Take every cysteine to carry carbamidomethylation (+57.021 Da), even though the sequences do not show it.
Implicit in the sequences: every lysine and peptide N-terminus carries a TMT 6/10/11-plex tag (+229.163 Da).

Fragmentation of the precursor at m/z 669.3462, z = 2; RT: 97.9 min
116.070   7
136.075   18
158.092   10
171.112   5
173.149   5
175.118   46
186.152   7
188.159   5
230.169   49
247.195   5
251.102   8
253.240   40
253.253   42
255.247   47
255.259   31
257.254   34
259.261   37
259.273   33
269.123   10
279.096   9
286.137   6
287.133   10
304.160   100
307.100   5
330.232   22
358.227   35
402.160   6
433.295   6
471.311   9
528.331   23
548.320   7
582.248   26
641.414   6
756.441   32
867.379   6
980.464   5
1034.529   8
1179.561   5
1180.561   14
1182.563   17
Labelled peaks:
175.118: y1 +R
304.160: y2 +E
582.248: y4 +YD
867.379: y7 +GLD
980.464: y8 +L
358.227: b1 +Q
471.311: b2 +L
528.331: b3 +G
641.414: b4 +L
756.441: b5 +D
1034.529: b7 +YD
158.092: y1-NH3
287.133: y2-NH3
402.160: y3-NH3
330.232: a1
171.112: int. LG
251.102: int. DY-CO
279.096: int. DY
286.137: int. GLD
136.075: imm(Y)
230.169: cleaved tag
Candidate sequences: {"QLGLDYDER": "very high, 99%"}
Mass error: -3.5 ppm
Matched intensity: 55%
Backbone bonds with an ion: 7 of 8
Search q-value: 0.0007
Precursor neutral mass: 1336.678 Da

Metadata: The sample analysed here came from Mytilus galloprovincialis. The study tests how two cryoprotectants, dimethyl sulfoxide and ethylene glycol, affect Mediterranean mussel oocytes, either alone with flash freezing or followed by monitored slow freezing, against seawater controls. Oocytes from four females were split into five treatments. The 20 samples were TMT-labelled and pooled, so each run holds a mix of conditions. Sample details: material: oocytes; multiplexed conditions: seawater control, DMSO 1.5 M, ethylene glycol 1.5 M, each cryoprotectant with flash freezing or monitored slow freezing; fraction: 1. enzyme=trypsin. These spectra were measured on LTQ Orbitrap Elite.